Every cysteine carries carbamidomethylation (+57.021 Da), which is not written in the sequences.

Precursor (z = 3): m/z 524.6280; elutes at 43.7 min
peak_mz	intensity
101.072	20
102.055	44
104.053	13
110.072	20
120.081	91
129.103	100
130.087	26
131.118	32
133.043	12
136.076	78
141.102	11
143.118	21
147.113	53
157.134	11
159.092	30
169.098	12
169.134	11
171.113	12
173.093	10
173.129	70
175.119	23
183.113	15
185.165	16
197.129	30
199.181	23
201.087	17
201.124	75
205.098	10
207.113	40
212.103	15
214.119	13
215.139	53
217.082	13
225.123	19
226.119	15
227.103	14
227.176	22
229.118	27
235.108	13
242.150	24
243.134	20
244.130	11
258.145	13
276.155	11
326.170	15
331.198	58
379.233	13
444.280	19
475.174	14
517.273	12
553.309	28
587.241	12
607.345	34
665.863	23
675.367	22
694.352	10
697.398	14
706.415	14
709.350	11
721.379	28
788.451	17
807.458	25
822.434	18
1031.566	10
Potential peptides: {"LQAEVDKLSQALEK": "probable, 90%"}
Mods: none
Monoisotopic mass: 1570.8566 Da
Cleavages seen: 6 of 13
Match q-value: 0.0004
Precursor neutral mass: 1570.862 Da
Stretches of unproven order: L1-Q2, A3-V5, D6-K7, S9-L12
Fragment matches: 129.103 = y1-H2O; 147.113 = y1; 102.055 = imm E; 721.379 = y13-NH3(2+); 130.087 = y1-NH3; 242.150 = b2; 665.863 = y12(2+); 675.367 = y6; 101.072 = imm Q; 225.123 = b2-NH3; 788.451 = y7; 258.145 = y2-H2O; 276.155 = y2; 1031.566 = y9

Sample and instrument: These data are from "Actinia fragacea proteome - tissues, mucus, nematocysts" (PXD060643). The sample under study is from Actinia fragacea. Sample details: extract: SDT buffer protein extract, trypsin digest. Cleavage enzyme: trypsin. Recorded with HCD fragmentation (instrument: Q Exactive HF).